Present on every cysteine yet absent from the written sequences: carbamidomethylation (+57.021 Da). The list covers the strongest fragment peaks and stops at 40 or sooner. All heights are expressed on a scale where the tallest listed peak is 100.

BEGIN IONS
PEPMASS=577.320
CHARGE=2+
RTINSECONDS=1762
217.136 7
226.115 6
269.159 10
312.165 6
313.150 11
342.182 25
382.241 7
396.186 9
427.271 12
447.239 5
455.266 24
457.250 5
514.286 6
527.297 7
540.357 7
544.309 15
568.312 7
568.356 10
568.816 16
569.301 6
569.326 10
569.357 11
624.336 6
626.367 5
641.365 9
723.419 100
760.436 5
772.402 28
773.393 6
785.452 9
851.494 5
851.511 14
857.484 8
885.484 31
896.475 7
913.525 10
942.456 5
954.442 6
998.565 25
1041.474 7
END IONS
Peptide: TSNKPLMIIH
P(correct): 0.99
Calculated mass: 1152.6325 Da
Intensity explained: 62%
Bonds covered: 7 of 9
Protein match: Anterior gradient protein 2 homolog (AGR2, O95994)
Protein's organism: Homo sapiens
Order not fixed by the main ion series: T1-N3
Explained peaks:
y2 +IH 269.159
y3 +I 382.241
y5 +LM 626.367
y6 +P 723.419
y7 +K 851.511
b6 641.365
b7 +M 772.402
b8 +I 885.484
b9 +I 998.565
b6-NH3 624.336
a8 857.484
precursor-H2O(2+) 568.312
precursor-NH3(2+) 568.816
PLM internal 342.182
PLMI internal 455.266

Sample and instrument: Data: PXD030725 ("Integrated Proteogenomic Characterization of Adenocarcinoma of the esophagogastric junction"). Sample species: Homo sapiens. Conditions of this sample: material: esophagogastric junction tissue. Protease used: trypsin. Tandem mass spectra were obtained on autoflex.